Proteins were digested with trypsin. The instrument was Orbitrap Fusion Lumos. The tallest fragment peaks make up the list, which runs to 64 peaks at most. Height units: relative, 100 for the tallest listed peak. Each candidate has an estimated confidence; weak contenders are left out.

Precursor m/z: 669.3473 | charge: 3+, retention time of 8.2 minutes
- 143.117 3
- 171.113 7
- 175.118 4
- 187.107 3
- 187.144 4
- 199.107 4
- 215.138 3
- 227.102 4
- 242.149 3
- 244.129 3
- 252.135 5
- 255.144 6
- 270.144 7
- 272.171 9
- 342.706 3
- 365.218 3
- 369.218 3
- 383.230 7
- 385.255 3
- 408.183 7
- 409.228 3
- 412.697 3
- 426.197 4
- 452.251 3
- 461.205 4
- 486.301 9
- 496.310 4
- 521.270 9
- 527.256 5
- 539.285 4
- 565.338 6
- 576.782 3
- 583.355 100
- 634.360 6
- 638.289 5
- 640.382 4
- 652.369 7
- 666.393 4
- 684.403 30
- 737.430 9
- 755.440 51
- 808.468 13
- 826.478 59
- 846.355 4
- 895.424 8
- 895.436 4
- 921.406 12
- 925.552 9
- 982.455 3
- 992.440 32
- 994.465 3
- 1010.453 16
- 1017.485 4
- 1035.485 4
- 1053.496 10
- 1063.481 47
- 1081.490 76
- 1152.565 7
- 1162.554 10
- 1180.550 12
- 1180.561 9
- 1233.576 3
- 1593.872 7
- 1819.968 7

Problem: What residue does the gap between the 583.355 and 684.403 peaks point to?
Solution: Subtraction gives 101.048, which matches the residue mass of threonine (T) (101.048).

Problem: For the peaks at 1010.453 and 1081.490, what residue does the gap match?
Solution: The interval measures 71.037 and matches alanine (A), residue mass 71.037.

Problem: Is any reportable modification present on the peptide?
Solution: No, none to report.

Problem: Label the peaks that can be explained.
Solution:
y(5) 583.355
b(11) 1081.490
y(8) 826.478
y(7) 755.440
b(11)-H2O 1063.481
b(10)-H2O 992.440
y(6) 684.403
b(10) 1010.453
y(8)-H2O 808.468
b(9)-H2O 921.406
a(11) 1053.496
b(12)-H2O 1162.554
y(9) 925.552
b(12) 1180.561
y(4) 486.301
y(2) 272.171
y(7)-H2O 737.430
y(16) 1593.872
int. ATP 270.144
y(18) 1819.968
int. AV 171.113
a(12) 1152.565
y(2)-NH3 255.144
b(6)-H2O 638.289
int. ATP-H2O 252.135
int. TL-CO 187.144
int. PE 227.102
y(1) 175.118
int. TP 199.107
y(6)-H2O 666.393
int. PEGAA 426.197
b(9)-H2O(2+) 461.205
int. TL 215.138
y(7)-H2O(2+) 369.218
int. AAT 244.129
b(13)-H2O 1233.576
int. AV-CO 143.117
int. AAV 242.149
y(3) 385.255
y(6)(2+) 342.706
a(10) 982.455

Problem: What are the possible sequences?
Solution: EGPESRPEGAAVAATPTLPR (confidence 0.99)